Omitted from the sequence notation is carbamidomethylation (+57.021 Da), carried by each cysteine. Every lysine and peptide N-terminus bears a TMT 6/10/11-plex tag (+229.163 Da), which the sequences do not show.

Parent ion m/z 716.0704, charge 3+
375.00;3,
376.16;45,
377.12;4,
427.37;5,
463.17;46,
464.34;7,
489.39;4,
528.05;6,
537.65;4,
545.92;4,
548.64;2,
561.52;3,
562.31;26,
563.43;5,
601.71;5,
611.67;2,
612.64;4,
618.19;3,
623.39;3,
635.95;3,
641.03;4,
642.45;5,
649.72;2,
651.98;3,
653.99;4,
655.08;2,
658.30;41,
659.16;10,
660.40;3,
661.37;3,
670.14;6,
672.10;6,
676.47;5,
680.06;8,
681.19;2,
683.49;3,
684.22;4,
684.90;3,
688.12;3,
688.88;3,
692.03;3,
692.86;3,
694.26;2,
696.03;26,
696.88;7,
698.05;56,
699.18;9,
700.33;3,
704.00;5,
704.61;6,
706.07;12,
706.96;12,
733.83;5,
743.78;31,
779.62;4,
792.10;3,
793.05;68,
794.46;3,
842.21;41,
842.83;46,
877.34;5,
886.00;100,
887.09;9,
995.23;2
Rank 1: no peptide assigned
Precursor neutral mass: 2145.189 Da

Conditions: Taxon: Saccharomyces cerevisiae. MS2 resolution: low (0.5 m/z tolerance).